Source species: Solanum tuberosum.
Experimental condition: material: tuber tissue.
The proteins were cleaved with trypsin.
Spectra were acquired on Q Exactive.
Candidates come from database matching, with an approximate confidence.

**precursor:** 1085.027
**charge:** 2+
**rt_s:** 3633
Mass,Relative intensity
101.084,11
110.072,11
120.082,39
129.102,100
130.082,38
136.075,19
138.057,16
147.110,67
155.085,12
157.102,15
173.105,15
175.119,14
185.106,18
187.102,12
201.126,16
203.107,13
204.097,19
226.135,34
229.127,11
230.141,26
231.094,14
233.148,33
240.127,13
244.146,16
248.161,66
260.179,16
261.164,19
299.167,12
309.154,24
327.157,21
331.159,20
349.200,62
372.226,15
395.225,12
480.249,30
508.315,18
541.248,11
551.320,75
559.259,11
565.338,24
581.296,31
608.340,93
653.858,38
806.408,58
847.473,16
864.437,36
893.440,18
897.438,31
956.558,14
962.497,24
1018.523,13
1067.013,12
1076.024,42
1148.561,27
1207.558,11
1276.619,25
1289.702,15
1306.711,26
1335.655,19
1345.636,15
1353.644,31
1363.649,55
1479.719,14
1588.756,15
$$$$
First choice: IFDTTLRDGEQSPGATMTTK [99%]
Elemental formula: C91H149N25O34S | Bonds covered: 11 of 19 | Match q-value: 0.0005
Assigned peaks:
immonium F 120.082
y1-18 129.102
y1 147.110
y2 248.161
b2 261.164
y4 480.249
PGATMT internal 559.259
y5 581.296
y8 806.408
b7 847.473
y9 893.440
y17^2+ 897.438
b8 962.497
precursor-18^2+ 1076.024
b10 1148.561
y12 1207.558
b11 1276.619
a12 1335.655
b12-18 1345.636
b12 1363.649
b15 1588.756